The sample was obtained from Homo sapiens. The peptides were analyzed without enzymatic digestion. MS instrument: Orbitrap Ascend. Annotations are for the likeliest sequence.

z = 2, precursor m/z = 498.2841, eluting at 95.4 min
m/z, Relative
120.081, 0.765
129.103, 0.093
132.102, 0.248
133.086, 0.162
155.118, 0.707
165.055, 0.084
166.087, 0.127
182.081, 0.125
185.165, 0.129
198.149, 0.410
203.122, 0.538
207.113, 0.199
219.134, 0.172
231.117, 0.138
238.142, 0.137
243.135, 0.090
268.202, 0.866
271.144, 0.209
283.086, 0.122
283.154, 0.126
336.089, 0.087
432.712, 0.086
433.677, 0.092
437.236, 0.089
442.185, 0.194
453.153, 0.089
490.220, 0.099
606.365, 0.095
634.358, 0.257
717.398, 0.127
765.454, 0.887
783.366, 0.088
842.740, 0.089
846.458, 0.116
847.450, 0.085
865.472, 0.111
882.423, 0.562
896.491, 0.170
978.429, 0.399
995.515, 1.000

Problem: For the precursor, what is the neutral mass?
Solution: The calculation (m/z − 1.00728) × 2 returns 994.554 Da.

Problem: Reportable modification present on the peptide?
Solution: No, nothing to report.

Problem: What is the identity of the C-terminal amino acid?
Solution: Leucine or isoleucine, i.e. L/I.

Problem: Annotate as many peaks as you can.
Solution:
| m/z | ion |
|---|---|
| 132.102 | y(1) |
| 437.236 | y(4) |
| 765.454 | y(7) |
| 896.491 | y(8) |
| 231.117 | b(2) |
| 717.398 | b(7) |
| 846.458 | b(8)-H2O |
| 203.122 | a(2) |
| 120.081 | Imm-F |

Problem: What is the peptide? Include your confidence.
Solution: VMSKLASFL (confidence 99%)

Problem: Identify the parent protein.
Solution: Protein mono-ADP-ribosyltransferase PARP14 (PARP14, Q460N5), residues 1397 to 1405.

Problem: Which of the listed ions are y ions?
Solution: y1, y4, y7 and y8.

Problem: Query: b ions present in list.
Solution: b2 and b7.

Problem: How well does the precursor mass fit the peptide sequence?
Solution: The deviation from the calculated m/z of 498.2833 is +1.5 ppm.